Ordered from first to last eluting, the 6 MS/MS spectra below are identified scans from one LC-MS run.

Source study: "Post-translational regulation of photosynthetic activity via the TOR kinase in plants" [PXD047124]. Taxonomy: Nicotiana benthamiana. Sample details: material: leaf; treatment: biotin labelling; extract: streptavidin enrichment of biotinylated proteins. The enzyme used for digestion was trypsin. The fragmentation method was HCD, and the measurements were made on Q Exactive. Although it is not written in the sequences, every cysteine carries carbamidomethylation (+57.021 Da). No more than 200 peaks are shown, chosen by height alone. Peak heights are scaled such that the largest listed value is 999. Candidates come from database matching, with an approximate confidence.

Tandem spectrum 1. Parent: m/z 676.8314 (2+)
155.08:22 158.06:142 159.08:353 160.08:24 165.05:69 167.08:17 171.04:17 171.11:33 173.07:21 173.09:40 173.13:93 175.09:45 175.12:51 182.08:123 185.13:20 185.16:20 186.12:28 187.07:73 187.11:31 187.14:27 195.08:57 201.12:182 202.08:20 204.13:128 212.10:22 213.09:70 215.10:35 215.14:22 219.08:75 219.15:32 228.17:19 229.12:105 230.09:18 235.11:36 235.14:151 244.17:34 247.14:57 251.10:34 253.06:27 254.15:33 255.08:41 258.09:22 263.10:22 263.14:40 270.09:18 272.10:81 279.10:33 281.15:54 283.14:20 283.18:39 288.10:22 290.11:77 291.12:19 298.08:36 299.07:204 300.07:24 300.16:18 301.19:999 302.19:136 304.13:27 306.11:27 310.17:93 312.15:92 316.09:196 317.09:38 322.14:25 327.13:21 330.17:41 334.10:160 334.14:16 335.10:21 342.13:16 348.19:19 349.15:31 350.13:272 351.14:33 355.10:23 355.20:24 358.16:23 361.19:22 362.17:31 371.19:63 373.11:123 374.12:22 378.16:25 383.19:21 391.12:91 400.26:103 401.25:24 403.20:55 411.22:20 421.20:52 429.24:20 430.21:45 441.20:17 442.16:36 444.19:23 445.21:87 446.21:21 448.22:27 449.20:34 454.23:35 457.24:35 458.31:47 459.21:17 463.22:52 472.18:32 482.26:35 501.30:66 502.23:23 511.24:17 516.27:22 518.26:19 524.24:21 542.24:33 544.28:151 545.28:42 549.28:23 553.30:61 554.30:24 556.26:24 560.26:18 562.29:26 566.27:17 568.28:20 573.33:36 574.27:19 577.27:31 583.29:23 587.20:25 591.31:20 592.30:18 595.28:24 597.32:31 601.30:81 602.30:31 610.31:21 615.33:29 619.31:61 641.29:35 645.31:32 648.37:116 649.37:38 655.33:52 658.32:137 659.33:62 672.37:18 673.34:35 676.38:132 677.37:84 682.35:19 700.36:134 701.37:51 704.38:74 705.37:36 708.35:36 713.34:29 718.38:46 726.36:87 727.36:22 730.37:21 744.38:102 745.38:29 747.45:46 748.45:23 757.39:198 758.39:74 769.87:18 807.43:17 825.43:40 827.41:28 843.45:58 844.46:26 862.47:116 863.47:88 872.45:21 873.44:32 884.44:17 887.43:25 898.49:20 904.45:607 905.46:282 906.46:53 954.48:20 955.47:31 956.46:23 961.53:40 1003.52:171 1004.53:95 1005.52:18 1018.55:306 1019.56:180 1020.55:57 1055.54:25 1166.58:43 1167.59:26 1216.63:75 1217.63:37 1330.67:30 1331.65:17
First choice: ADYVFVNSFYK, probability 0.99
Order not shown by the fragments: A1-D2, Y10-K11
What each peak is:
* 310.17 = y2+
* 457.24 = y3+
* 544.28 = y4+
* 658.32 = y5+
* 757.39 = y6+
* 904.45 = y7+
* 1003.52 = y8+
* 1166.58 = y9+
* 187.07 = b2+
* 350.13 = b3+
* 449.20 = b4+
* 641.29 = y5-NH3+
* 887.43 = y7-NH3+
* 159.08 = a2+
* 322.14 = a3+
* 421.20 = a4+
* 349.15 = internal NSF
* 361.19 = internal FVN
* 378.16 = internal DYV
* 448.22 = internal FVNS
* 160.08 = a2+ iso1
* 351.14 = b3+ iso1
* 545.28 = y4+ iso1
* 758.39 = y6+ iso1
* 905.46 = y7+ iso1
* 906.46 = y7+ iso2
* 1004.53 = y8+ iso1
* 1167.59 = y9+ iso1

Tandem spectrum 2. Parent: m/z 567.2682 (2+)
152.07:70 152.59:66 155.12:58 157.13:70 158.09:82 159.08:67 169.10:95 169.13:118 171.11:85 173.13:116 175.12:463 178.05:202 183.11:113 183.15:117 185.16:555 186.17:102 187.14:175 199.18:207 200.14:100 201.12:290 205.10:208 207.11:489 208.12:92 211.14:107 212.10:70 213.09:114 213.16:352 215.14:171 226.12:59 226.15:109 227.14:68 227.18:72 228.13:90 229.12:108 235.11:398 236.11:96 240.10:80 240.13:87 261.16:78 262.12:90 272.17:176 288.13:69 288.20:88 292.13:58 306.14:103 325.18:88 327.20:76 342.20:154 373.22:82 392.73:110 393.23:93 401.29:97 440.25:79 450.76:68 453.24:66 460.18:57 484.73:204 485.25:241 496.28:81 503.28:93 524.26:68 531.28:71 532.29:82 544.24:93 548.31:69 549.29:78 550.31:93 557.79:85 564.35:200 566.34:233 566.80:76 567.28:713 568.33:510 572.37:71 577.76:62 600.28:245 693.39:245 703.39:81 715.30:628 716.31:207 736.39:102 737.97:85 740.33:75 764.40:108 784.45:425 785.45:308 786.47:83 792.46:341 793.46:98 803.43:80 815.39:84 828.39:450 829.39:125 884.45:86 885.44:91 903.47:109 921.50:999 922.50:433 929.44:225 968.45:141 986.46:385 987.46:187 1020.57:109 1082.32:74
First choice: FGTLDDYFR, probability 0.99
Order not shown by the fragments: Y7-F8
What each peak is:
* 175.12 = y1+
* 485.25 = y3+
* 600.28 = y4+
* 715.30 = y5+
* 828.39 = y6+
* 929.44 = y7+
* 986.46 = y8+
* 205.10 = b2+
* 306.14 = b3+
* 158.09 = y1-NH3+
* 292.13 = y4-NH3++
* 968.45 = y8-H2O+
* 484.73 = y8-H2O++
* 288.13 = b3-H2O+
* 716.31 = y5+ iso1
* 829.39 = y6+ iso1
* 987.46 = y8+ iso1

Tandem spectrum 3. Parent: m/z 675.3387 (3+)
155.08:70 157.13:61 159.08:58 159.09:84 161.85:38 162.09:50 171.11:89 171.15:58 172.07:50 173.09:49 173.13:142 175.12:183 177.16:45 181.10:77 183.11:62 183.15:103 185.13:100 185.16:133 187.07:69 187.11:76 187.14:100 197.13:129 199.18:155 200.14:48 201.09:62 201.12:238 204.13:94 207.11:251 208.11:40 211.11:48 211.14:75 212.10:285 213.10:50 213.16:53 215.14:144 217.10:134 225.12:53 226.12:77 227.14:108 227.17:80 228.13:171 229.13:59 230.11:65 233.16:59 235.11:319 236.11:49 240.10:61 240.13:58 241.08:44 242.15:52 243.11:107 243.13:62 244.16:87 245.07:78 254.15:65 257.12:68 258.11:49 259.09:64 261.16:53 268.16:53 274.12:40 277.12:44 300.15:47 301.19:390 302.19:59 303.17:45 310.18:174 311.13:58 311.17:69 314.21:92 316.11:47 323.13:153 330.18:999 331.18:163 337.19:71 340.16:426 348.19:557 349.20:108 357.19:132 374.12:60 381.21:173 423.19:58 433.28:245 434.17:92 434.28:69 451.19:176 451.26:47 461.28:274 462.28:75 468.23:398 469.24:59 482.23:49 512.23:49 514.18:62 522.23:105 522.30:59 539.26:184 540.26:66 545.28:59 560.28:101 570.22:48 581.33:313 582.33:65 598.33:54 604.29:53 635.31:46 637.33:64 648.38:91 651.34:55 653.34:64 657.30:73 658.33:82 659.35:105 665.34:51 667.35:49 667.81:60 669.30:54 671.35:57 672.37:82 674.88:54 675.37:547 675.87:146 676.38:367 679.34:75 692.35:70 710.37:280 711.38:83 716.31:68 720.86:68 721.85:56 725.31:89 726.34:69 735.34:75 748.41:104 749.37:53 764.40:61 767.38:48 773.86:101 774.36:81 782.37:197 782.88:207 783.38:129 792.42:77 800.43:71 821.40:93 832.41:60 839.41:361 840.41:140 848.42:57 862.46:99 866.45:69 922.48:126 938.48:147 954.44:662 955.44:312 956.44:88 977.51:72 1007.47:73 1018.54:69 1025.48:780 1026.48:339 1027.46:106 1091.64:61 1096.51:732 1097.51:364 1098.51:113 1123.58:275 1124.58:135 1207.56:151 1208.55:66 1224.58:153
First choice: FSLLPNQQAADEELSAYK, probability 0.99
Order not shown by the fragments: F1-S2, P5-N6, L14-S15, Y17-K18
What each peak is:
* 310.18 = y2+
* 381.21 = y3+
* 581.33 = y5+
* 710.37 = y6+
* 839.41 = y7+
* 954.44 = y8+
* 1025.48 = y9+
* 1096.51 = y10+
* 1224.58 = y11+
* 782.37 = y14++
* 235.11 = b2+
* 348.19 = b3+
* 461.28 = b4+
* 672.37 = b6+
* 800.43 = b7+
* 821.40 = y7-H2O+
* 1007.47 = y9-H2O+
* 1207.56 = y11-NH3+
* 667.81 = y12-H2O++
* 773.86 = y14-NH3++
* 217.10 = b2-H2O+
* 330.18 = b3-H2O+
* 207.11 = a2+
* 433.28 = a4+
* 159.08 = internal SA
* 173.13 = internal SL-CO
* 183.11 = internal SL-H2O
* 183.15 = internal LP-CO
* 187.07 = internal AD
* 199.18 = internal LL-CO
* 201.12 = internal SL
* 211.14 = internal LP
* 212.10 = internal PN
* 215.14 = internal EL-CO
* 225.12 = internal EL-H2O
* 227.17 = internal LL
* 241.08 = internal EE-H2O
* 243.11 = internal NQ
* 243.13 = internal EL
* 245.07 = internal DE
* 257.12 = internal QQ
* 258.11 = internal AAD
* 259.09 = internal EE
* 314.21 = internal SLL
* 316.11 = internal ADE
* 340.16 = internal PNQ
* 374.12 = internal DEE
* 539.26 = internal PNQQA
* 208.11 = a2+ iso1
* 213.10 = internal PN iso1
* 236.11 = b2+ iso1
* 331.18 = b3-H2O+ iso1
* 349.20 = b3+ iso1
* 434.28 = a4+ iso1
* 462.28 = b4+ iso1
* 540.26 = internal PNQQA iso1
* 582.33 = y5+ iso1
* 711.38 = y6+ iso1
* 774.36 = y14-NH3++ iso1
* 782.88 = y14++ iso1
* 783.38 = y14++ iso2
* 840.41 = y7+ iso1
* 955.44 = y8+ iso1
* 956.44 = y8+ iso2
* 1026.48 = y9+ iso1
* 1097.51 = y10+ iso1
* 1098.51 = y10+ iso2
* 1208.55 = y11-NH3+ iso1

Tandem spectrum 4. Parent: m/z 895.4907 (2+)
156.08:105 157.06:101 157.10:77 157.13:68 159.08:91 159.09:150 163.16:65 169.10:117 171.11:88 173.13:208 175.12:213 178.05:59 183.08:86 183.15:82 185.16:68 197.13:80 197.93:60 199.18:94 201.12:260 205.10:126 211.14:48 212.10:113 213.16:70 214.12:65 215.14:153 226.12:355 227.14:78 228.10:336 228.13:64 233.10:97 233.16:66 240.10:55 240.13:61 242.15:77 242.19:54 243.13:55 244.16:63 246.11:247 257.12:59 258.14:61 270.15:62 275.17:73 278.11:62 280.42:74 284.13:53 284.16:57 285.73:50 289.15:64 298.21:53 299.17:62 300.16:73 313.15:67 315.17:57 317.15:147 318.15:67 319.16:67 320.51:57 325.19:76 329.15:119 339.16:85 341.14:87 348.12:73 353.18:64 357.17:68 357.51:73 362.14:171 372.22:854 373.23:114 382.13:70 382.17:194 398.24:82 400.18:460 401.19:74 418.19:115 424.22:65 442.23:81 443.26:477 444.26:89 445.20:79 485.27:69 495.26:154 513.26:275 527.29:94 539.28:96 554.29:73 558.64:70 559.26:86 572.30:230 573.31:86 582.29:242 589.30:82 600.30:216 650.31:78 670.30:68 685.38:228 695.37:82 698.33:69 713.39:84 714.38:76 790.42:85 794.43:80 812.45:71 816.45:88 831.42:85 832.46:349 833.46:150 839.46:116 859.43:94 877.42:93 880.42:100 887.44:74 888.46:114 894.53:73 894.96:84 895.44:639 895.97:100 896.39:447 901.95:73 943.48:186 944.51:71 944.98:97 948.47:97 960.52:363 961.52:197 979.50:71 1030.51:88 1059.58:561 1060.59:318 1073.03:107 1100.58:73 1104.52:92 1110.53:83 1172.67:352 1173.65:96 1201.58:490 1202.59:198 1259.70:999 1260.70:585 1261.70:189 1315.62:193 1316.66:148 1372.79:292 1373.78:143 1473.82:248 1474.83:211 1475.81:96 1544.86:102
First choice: SSAATISLVQFIEAPQK, probability 0.99
Order not shown by the fragments: S1-A3, Q16-K17
What each peak is:
* 275.17 = y2+
* 372.22 = y3+
* 443.26 = y4+
* 572.30 = y5+
* 685.38 = y6+
* 832.46 = y7+
* 960.52 = y8+
* 1059.58 = y9+
* 1172.67 = y10+
* 1259.70 = y11+
* 1372.79 = y12+
* 1473.82 = y13+
* 1544.86 = y14+
* 246.11 = b3+
* 317.15 = b4+
* 418.19 = b5+
* 258.14 = y2-NH3+
* 554.29 = y5-H2O+
* 943.48 = y8-NH3+
* 157.06 = b2-H2O+
* 228.10 = b3-H2O+
* 400.18 = b5-H2O+
* 513.26 = b6-H2O+
* 600.30 = b7-H2O+
* 713.39 = b8-H2O+
* 812.45 = b9-H2O+
* 289.15 = a4+
* 159.08 = internal SA
* 169.10 = internal AP
* 173.13 = internal IS-CO
* 185.16 = internal LV-CO
* 197.13 = internal TI-H2O
* 201.12 = internal IS
* 213.16 = internal LV
* 215.14 = internal TI
* 226.12 = internal PQ
* 228.13 = internal VQ
* 243.13 = internal IE
* 318.15 = b4+ iso1
* 373.23 = y3+ iso1
* 444.26 = y4+ iso1
* 573.31 = y5+ iso1
* 833.46 = y7+ iso1
* 961.52 = y8+ iso1
* 1060.59 = y9+ iso1
* 1260.70 = y11+ iso1
* 1261.70 = y11+ iso2
* 1474.83 = y13+ iso1

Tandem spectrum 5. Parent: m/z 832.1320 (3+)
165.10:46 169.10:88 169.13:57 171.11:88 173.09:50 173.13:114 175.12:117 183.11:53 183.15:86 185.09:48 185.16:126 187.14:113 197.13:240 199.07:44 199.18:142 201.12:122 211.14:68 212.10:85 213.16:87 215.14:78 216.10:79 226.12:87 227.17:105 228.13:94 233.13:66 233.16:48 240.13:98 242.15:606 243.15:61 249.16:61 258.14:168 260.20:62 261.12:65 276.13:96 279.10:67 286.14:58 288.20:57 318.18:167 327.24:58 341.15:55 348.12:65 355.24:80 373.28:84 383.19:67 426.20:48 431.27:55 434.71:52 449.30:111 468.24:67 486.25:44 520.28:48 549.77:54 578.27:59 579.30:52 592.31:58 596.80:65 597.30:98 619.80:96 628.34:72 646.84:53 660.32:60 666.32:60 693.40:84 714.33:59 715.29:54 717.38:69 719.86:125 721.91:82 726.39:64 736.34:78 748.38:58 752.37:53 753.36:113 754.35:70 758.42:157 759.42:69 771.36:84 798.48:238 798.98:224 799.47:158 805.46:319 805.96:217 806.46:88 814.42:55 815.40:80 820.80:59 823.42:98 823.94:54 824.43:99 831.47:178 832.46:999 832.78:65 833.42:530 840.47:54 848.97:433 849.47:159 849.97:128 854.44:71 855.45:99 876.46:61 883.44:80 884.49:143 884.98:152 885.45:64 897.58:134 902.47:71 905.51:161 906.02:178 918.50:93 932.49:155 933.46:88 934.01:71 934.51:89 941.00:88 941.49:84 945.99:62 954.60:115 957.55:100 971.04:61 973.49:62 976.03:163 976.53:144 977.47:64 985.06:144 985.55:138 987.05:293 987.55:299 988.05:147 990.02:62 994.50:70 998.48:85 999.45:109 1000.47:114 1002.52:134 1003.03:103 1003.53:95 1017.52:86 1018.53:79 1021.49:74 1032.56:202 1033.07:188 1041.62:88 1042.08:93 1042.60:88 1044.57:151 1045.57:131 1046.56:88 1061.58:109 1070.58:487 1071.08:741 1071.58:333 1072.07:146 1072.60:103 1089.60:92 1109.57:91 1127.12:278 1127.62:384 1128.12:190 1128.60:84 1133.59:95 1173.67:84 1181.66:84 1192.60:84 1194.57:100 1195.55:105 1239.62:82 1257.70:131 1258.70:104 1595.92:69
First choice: AAVIGDTVGDPLKDTSGPSLNILIK, probability 0.99
Order not shown by the fragments: A1-V3, D6-T7, G9-D10, P11-L12, D14-T15, P18-I22, I24-K25
What each peak is:
* 260.20 = y2+
* 373.28 = y3+
* 187.14 = y3++
* 897.58 = y8+
* 449.30 = y8++
* 954.60 = y9+
* 1041.62 = y10+
* 1257.70 = y12+
* 693.40 = y13++
* 1595.92 = y15+
* 798.48 = y15++
* 884.49 = y17++
* 934.01 = y18++
* 1042.08 = y20++
* 1070.58 = y21++
* 1127.12 = y22++
* 242.15 = b3+
* 355.24 = b4+
* 628.34 = b7+
* 1109.57 = b12+
* 976.03 = y19-NH3++
* 1061.58 = y21-H2O++
* 327.24 = a4+
* 240.13 = internal TVG-H2O
* 258.14 = internal TVG
* 286.14 = internal IGD
* 243.15 = b3+ iso1
* 798.98 = y15++ iso1
* 1071.08 = y21++ iso1
* 1071.58 = y21++ iso2
* 1072.07 = y21++ iso3
* 1127.62 = y22++ iso1
* 1128.12 = y22++ iso2
* 1258.70 = y12+ iso1

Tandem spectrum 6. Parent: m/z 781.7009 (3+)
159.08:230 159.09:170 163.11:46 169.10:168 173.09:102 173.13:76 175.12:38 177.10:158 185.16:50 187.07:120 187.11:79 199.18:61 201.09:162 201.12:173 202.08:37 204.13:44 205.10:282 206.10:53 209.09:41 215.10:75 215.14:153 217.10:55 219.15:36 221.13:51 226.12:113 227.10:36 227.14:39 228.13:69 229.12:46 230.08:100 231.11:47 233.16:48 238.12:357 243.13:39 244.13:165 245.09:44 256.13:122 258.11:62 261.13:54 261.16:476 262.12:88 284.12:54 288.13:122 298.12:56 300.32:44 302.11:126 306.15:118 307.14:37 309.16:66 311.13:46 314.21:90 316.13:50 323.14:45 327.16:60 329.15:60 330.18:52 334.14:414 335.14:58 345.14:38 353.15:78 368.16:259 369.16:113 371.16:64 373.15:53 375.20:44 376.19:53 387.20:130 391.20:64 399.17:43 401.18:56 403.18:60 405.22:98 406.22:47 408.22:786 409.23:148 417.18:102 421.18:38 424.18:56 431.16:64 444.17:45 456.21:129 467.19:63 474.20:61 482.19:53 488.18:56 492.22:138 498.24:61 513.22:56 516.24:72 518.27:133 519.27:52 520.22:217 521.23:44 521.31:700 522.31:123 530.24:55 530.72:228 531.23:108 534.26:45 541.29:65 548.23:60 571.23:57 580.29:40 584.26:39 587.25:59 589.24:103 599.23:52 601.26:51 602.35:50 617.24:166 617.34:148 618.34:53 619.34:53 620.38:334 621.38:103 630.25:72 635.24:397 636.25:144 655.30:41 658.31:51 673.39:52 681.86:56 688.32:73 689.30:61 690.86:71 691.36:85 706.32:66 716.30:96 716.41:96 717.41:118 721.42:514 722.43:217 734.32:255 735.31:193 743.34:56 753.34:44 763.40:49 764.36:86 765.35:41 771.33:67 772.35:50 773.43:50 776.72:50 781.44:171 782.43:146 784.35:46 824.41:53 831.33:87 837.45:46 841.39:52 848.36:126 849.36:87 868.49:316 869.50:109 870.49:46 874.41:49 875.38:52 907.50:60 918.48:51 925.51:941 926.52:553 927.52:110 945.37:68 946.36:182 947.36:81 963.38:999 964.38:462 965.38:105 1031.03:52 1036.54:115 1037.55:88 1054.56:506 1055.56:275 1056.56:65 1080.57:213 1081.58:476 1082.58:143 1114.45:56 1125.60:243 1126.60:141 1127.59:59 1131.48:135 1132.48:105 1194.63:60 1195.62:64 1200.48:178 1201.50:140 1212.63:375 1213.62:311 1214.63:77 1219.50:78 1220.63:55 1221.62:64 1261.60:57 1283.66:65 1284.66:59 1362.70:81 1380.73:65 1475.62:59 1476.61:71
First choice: FGEWDVNDPASAEGFTVIFNK, probability 0.99
Order not shown by the fragments: F1-G2, N20-K21
What each peak is:
* 261.16 = y2+
* 408.22 = y3+
* 521.31 = y4+
* 620.38 = y5+
* 721.42 = y6+
* 868.49 = y7+
* 925.51 = y8+
* 1054.56 = y9+
* 1125.60 = y10+
* 1212.63 = y11+
* 1283.66 = y12+
* 1380.73 = y13+
* 690.86 = y13++
* 205.10 = b2+
* 334.14 = b3+
* 520.22 = b4+
* 635.24 = b5+
* 734.32 = b6+
* 848.36 = b7+
* 963.38 = b8+
* 1131.48 = b10+
* 1475.62 = b14+
* 244.13 = y2-NH3+
* 391.20 = y3-NH3+
* 907.50 = y8-H2O+
* 1036.54 = y9-H2O+
* 519.27 = y9-NH3++
* 1194.63 = y11-H2O+
* 1195.62 = y11-NH3+
* 1362.70 = y13-H2O+
* 681.86 = y13-H2O++
* 316.13 = b3-H2O+
* 617.24 = b5-H2O+
* 716.30 = b6-H2O+
* 831.33 = b7-NH3+
* 945.37 = b8-H2O+
* 946.36 = b8-NH3+
* 1114.45 = b10-NH3+
* 1200.48 = b11-H2O+
* 1201.50 = b11-NH3+
* 177.10 = a2+
* 306.15 = a3+
* 492.22 = a4+
* 706.32 = a6+
* 159.08 = internal AS
* 169.10 = internal PA
* 173.09 = internal AE-CO
* 173.13 = internal TV-CO
* 187.07 = internal GE
* 187.11 = internal DV-CO
* 201.09 = internal AE
* 201.12 = internal TV
* 202.08 = internal ND-CO
* 215.10 = internal DV
* 230.08 = internal ND
* 238.12 = internal PAS-H2O
* 256.13 = internal PAS
* 258.11 = internal AEG
* 262.12 = internal FN
* 284.12 = internal DPA
* 302.11 = internal WD
* 314.21 = internal TVI
* 327.16 = internal PASA
* 329.15 = internal DVN
* 345.14 = internal SAEG
* 371.16 = internal DPAS
* 373.15 = internal GEW
* 375.20 = internal IFN
* 405.22 = internal GFTV
* 431.16 = internal EWD
* 444.17 = internal DVND
* 456.21 = internal PASAE
* 488.18 = internal GEWD
* 159.09 = W immonium
* 206.10 = b2+ iso1
* 335.14 = b3+ iso1
* 406.22 = internal GFTV iso1
* 409.23 = y3+ iso1
* 522.31 = y4+ iso1
* 636.25 = b5+ iso1
* 691.36 = y13++ iso1
* 722.43 = y6+ iso1
* 849.36 = b7+ iso1
* 869.50 = y7+ iso1
* 926.52 = y8+ iso1
* 927.52 = y8+ iso2
* 947.36 = b8-NH3+ iso1
* 964.38 = b8+ iso1
* 965.38 = b8+ iso2
* 1037.55 = y9-H2O+ iso1
* 1055.56 = y9+ iso1
* 1056.56 = y9+ iso2
* 1126.60 = y10+ iso1
* 1132.48 = b10+ iso1
* 1213.62 = y11+ iso1
* 1214.63 = y11+ iso2
* 1284.66 = y12+ iso1